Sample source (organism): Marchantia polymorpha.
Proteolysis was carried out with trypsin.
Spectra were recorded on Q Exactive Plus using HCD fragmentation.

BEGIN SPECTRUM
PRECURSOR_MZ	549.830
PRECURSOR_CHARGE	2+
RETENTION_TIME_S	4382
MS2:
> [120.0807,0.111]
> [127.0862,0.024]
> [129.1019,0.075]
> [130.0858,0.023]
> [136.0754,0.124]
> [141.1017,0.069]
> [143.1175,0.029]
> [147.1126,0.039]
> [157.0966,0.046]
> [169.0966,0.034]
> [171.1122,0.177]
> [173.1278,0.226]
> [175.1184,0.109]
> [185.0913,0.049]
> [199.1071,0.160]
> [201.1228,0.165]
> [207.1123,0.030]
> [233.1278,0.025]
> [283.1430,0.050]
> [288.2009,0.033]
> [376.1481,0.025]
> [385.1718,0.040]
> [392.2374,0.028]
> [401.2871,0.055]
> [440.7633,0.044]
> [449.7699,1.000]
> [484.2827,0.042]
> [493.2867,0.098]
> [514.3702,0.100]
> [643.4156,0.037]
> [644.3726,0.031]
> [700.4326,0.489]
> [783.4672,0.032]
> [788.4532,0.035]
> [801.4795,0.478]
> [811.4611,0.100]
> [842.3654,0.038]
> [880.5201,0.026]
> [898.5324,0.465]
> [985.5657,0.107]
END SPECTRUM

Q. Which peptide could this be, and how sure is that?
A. ISPTGELLLR (prob. 99%)

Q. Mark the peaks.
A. 175.1184 y1; 288.2009 y2; 401.2871 y3; 514.3702 y4; 643.4156 y5; 700.4326 y6; 801.4795 y7; 898.5324 y8; 449.7699 y8²⁺; 985.5657 y9; 493.2867 y9²⁺; 201.1228 b2; 811.4611 b8; 783.4672 y7-H2O; 392.2374 y7-H2O²⁺; 880.5201 y8-H2O; 440.7633 y8-H2O²⁺; 484.2827 y9-H2O²⁺; 173.1278 a2; 157.0966 internal SP-CO; 171.1122 internal PT-CO; 185.0913 internal SP; 199.1071 internal PT; 385.1718 internal PTGE

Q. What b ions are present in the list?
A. b2 and b8.

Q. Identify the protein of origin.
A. SMP-30/Gluconolactonase/LRE-like region domain-containing protein (MARPO_0040s0001, A0A2R6WNE1), residues 304 to 313.

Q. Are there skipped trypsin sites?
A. No missed cleavages.

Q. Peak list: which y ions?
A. y1, y2, y3, y4, y5, y6, y7, y8 and y9.